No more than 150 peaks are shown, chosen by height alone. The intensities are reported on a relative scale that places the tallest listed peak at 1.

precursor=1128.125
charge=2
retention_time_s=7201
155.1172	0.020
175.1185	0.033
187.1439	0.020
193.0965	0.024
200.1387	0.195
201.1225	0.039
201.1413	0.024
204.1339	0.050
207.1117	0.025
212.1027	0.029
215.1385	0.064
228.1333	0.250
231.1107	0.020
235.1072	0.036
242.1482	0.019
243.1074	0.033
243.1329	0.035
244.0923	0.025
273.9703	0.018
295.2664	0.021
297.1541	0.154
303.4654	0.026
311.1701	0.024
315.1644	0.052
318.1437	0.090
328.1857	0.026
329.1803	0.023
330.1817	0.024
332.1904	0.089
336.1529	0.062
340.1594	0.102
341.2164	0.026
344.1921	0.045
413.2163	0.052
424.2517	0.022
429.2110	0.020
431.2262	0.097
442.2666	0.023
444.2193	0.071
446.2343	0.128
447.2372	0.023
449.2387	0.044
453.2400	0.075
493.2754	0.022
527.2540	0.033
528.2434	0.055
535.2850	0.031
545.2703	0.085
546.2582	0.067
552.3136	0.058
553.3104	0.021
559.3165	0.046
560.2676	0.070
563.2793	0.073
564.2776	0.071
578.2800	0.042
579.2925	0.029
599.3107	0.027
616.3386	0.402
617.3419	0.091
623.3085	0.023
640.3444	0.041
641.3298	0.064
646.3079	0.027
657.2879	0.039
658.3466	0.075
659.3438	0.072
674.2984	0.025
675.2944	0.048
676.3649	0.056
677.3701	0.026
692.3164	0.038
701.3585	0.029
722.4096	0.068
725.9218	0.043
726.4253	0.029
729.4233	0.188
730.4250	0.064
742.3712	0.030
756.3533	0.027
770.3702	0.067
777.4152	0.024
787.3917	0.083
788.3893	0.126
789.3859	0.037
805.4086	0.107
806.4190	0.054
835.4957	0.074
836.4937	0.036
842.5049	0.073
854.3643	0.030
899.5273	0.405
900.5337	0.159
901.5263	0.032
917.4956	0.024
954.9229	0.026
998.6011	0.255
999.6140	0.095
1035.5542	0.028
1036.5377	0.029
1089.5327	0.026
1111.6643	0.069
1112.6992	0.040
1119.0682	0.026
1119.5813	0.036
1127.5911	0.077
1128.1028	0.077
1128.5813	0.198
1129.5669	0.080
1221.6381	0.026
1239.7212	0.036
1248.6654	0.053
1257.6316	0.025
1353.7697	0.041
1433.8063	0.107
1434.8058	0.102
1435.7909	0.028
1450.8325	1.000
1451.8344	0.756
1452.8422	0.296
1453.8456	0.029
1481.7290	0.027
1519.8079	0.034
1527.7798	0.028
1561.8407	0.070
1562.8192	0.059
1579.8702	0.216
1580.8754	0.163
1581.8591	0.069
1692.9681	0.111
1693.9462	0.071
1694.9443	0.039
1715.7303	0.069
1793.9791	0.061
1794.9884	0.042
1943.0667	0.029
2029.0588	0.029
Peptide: NISFTLEPNQIVGLIGLNGAGK - 99%
Modified residues: none; Calculated monoisotopic mass: 2254.2321 Da; Explained intensity: 72%; Backbone bonds with an ion: 18 of 21; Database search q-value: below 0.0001; Protein's organism: Bacillus atrophaeus; Observed mass: 2254.235 Da; Stretches of unproven order: N1-I2, G19-A20, G21-K22
Labelled peaks: 187.1439 (internal TL-CO) | 200.1387 (a2) | 201.1225 (internal IS) | 201.1413 (a2 iso1) | 204.1339 (y2) | 207.1117 (internal SF-CO) | 212.1027 (internal PN) | 215.1385 (internal TL) | 228.1333 (b2) | 235.1072 (internal SF) | 242.1482 (internal QI) | 243.1074 (internal NQ) | 243.1329 (internal LE) | 297.1541 (b3-H2O) | 315.1644 (b3) | 318.1437 (internal SFT-H2O) | 332.1904 (y4) | 336.1529 (internal SFT) | 340.1594 (internal PNQ) | 341.2164 (internal QIV) | 429.2110 (y5-NH3) | 444.2193 (b4-H2O) | 446.2343 (y5) | 447.2372 (y5 iso1) | 449.2387 (internal ISFT) | 453.2400 (internal PNQI) | 535.2850 (a5) | 545.2703 (b5-H2O) | 546.2582 (b5-NH3) | 552.3136 (internal PNQIV) | 559.3165 (y6) | 563.2793 (b5) | 599.3107 (y7-NH3) | 616.3386 (y7) | 617.3419 (y7 iso1) | 658.3466 (b6-H2O) | 676.3649 (b6) | 677.3701 (b6 iso1) | 725.9218 (y15²⁺) | 726.4253 (y15²⁺ iso1) | 729.4233 (y8) | 730.4250 (y8 iso1) | 777.4152 (a7) | 787.3917 (b7-H2O) | 788.3893 (b7-NH3) | 789.3859 (b7-NH3 iso1) | 805.4086 (b7) | 806.4190 (b7 iso1) | 842.5049 (y9) | 899.5273 (y10) | 900.5337 (y10 iso1) | 998.6011 (y11) | 1111.6643 (y12) | 1239.7212 (y13) | 1257.6316 (b11) | 1353.7697 (y14) | 1433.8063 (y15-NH3) | 1434.8058 (y15-NH3 iso1) | 1450.8325 (y15) | 1451.8344 (y15 iso1) | 1452.8422 (y15 iso2) | 1453.8456 (y15 iso3) | 1561.8407 (y16-H2O) | 1579.8702 (y16) | 1580.8754 (y16 iso1) | 1692.9681 (y17) | 1793.9791 (y18) | 1794.9884 (y18 iso1)

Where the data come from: Source organism: Bacillus atrophaeus ATCC 9372. Shotgun proteomics was used to catalogue the proteome of Bacillus atrophaeus spores, a biological indicator used to test decontamination procedures. Four spore protein samples were analysed. Conditions of this sample: strain: ATCC 9372; material: spores; extract: SDS-PAGE single band, trypsin digest. The protein sample was treated with trypsin for digestion. MS used: Q Exactive HF.